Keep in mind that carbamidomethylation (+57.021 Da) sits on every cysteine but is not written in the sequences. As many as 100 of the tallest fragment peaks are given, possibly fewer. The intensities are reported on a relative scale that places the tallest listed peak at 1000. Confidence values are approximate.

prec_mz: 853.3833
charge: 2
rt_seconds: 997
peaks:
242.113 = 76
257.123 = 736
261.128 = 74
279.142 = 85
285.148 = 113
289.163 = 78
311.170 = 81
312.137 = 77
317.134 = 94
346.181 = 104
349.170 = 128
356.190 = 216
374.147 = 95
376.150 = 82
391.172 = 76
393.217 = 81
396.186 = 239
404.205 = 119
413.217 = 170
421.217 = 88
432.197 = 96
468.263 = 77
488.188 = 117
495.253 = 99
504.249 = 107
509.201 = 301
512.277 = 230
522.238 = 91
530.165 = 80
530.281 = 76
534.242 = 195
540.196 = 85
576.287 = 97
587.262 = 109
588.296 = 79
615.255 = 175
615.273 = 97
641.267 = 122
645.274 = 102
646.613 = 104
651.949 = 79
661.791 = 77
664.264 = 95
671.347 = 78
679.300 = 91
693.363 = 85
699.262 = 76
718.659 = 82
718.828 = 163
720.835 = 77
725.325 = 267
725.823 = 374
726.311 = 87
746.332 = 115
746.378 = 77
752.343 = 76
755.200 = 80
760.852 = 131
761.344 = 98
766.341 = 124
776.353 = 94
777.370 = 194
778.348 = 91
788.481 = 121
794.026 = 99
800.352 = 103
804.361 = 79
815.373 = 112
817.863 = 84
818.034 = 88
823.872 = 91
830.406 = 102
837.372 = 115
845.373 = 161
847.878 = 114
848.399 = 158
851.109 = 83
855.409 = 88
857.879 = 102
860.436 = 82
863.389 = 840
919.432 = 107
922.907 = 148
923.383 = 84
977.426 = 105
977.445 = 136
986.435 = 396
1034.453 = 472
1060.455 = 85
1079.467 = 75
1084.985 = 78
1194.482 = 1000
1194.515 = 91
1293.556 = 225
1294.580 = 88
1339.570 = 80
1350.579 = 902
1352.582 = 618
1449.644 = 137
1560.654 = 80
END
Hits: {"ANAVGVCGNPSGLCSDK": "99%"}
Modified residues: only the fixed ones; Molecular formula: C67H112N22O26S2; Monoisotopic mass: 1704.7560 Da; Matched intensity: 48%; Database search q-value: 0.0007; Measured neutral mass: 1704.752 Da
Ion assignments: 242.113 int. PSG, 257.123 b(3), 349.170 y(3), 356.190 b(4), 374.147 int. GVCG, 396.186 b(5)-NH3, 413.217 b(5), 432.197 y(8)++, 495.253 b(6)-NH3, 509.201 y(4), 512.277 b(6), 679.300 y(6), 725.325 y(14)++, 725.823 y(14)++ 13C, 752.343 y(15)-NH3++, 760.852 y(15)++, 766.341 y(7), 817.863 y(16)++, 845.373 y(8)-H2O, 863.389 y(8), 977.445 y(9), 1034.453 y(10), 1194.482 y(11), 1293.556 y(12), 1339.570 b(14)-H2O, 1350.579 y(13), 1449.644 y(14)

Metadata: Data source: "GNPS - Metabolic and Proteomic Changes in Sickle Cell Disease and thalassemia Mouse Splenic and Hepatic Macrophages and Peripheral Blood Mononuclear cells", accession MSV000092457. The sample derives from Mus musculus. Sample conditions: material: spleen macrophages; health: beta-thalassemia; genotype: Hbbth3/+ (heterozygous beta1/beta2 globin deletion). The sample was digested using trypsin. Instrument used: timsTOF Pro 2.